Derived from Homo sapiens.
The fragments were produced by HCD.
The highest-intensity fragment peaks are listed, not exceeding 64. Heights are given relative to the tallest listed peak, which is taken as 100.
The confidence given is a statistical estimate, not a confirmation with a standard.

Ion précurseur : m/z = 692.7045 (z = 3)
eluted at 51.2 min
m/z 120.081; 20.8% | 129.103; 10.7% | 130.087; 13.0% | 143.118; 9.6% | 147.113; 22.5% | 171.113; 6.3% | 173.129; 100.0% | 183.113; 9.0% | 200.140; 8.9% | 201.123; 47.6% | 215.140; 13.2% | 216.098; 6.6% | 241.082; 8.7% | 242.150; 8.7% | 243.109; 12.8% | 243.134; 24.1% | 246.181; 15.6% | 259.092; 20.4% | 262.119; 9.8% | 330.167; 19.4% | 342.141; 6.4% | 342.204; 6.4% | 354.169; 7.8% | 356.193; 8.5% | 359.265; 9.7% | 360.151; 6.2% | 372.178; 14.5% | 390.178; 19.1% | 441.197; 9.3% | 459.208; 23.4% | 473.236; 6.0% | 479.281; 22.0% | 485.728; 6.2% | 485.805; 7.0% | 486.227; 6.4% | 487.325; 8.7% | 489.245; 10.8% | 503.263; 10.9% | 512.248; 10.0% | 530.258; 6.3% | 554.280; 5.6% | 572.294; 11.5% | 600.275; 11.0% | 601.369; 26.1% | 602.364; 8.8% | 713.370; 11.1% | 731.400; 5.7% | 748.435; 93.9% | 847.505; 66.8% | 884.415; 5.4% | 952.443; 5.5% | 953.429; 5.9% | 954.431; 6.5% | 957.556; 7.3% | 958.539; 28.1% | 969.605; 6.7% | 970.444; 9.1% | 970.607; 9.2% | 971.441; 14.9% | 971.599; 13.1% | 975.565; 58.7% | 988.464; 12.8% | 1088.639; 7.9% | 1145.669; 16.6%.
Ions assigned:
F immonium	120.08
y1-H2O	129.10
y1-NH3	130.09
internal LG-CO	143.12
y1	147.11
internal LG	171.11
a2	173.13
b2-H2O	183.11
b2	201.12
internal LE-CO	215.14
internal NT	216.10
internal EE-H2O	241.08
internal IQ	242.15
internal NQ	243.11
internal LE	243.13
y2	246.18
internal EE	259.09
internal FN	262.12
b3	330.17
internal LEE-H2O	354.17
internal NQI	356.19
y3	359.27
internal GSNT	360.15
internal LEE	372.18
internal FNQ	390.18
b4-H2O	441.20
b4	459.21
y4	487.33
internal QVFN	489.25
internal FNQI	503.26
b5-H2O	554.28
b5	572.29
y5	601.37
y6	748.44
y7	847.51
y8-NH3	958.54
b10-H2O	970.44
b10-NH3	971.44
y8	975.57
b10	988.46
y9	1088.64
y10	1145.67
Peptide: SLEELGSNTGIQVFNQIVK - near certain
PTMs: none
Elemental formula: C91H150N24O31
Calculated mass: 2075.0899 Da
Precursor error: +0.9 ppm
Protein: Glia-derived nexin (SERPINE2, P07093)
Observed mass: 2075.092 Da
Stretches of unproven order: S1-L2, G6-T9